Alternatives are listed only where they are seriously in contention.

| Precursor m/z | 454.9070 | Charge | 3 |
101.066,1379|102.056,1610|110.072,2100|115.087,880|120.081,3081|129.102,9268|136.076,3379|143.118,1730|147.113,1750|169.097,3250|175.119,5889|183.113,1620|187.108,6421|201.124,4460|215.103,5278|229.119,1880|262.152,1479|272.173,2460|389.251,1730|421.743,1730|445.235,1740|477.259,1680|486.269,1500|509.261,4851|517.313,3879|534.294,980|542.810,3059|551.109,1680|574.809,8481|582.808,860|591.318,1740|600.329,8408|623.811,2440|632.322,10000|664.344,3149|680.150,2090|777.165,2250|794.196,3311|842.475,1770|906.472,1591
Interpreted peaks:
| m/z | ion |
|---|---|
| 175.119 | y1 |
| 389.251 | y3 |
| 517.313 | y4 |
| 664.344 | y5 |
| 574.809 | y9^2 |
| 632.322 | y10^2 |
| 215.103 | b2 |
| 445.235 | y7-17^2 |
| 509.261 | y8-18^2 |
| 542.810 | y9-64^2 |
| 623.811 | y10-17^2 |
| 187.108 | a2 |
| 201.124 | internal DL-28 |
| 229.119 | internal DL |
| 102.056 | imm. E |
Assignment: VDLENKM(ox)QTIR, 99%
Modifications: oxidation on M7
Molecular formula: C56H99N17O20S
Calculated monoisotopic mass: 1361.6973 Da
Bond coverage: 6 of 10
Measured neutral mass: 1361.699 Da

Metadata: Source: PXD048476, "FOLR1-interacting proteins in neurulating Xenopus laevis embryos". Material from Xenopus laevis was analysed. enzyme=trypsin. These spectra were measured on Q Exactive.